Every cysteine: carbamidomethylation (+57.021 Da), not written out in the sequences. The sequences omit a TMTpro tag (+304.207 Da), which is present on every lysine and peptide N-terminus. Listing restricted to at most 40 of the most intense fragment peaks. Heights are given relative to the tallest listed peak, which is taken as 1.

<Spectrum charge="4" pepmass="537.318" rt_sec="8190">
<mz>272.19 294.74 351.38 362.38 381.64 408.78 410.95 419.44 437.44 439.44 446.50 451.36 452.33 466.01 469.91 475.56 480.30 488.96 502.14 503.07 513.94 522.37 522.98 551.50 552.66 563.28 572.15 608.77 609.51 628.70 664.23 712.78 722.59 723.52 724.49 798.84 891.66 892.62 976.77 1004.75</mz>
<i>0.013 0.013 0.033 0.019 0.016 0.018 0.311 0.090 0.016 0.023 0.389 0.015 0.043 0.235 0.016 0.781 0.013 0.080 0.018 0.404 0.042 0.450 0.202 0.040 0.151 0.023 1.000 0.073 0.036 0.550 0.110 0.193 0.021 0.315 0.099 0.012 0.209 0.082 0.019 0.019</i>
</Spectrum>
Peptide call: FVGDPALVLNDIHK
Chance of being right: 0.99
Mods: only the fixed ones | Theoretical neutral mass: 2145.2443 Da | Intensity explained: 87% | Backbone bonds with an ion: 9 of 13 | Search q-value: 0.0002 | From protein: Dystroglycan 1 (DAG1, Q14118) | Location: 612-625 | Order taken from the database: G3-D4, N10-D11, I12-K14
Ion assignments:
m/z 351.38: y3^2
m/z 410.95: b5^2
m/z 419.44: y8^3
m/z 446.50: b6^2
m/z 452.33: b1
m/z 466.01: y5^2
m/z 475.56: y10^3
m/z 503.07: b7^2
m/z 522.37: y6^2
m/z 551.50: b2
m/z 552.66: b8^2
m/z 572.15: y7^2
m/z 628.70: y8^2
m/z 664.23: y9^2
m/z 712.78: y10^2
m/z 723.52: b4 or b11^2
m/z 891.66: b6
m/z 892.62: b6+i
m/z 1004.75: b7

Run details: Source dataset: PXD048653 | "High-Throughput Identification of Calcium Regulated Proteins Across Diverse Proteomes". The sample derives from Homo sapiens. Proteome integral solubility alteration (PISA) thermal stability assays were used to find proteins whose thermostability changes with calcium, across human cell lysate, yeast lysate and mouse mitochondria. In these runs, HEK293T lysates treated with EGTA, calcium, magnesium or calcium plus magnesium were heated over a 42-62 °C gradient, and the soluble fractions were TMTpro-multiplexed and fractionated. Protease: trypsin. Mass spectrometer Orbitrap Eclipse, fragmentation CID. MS2 resolution: low (0.5 m/z tolerance).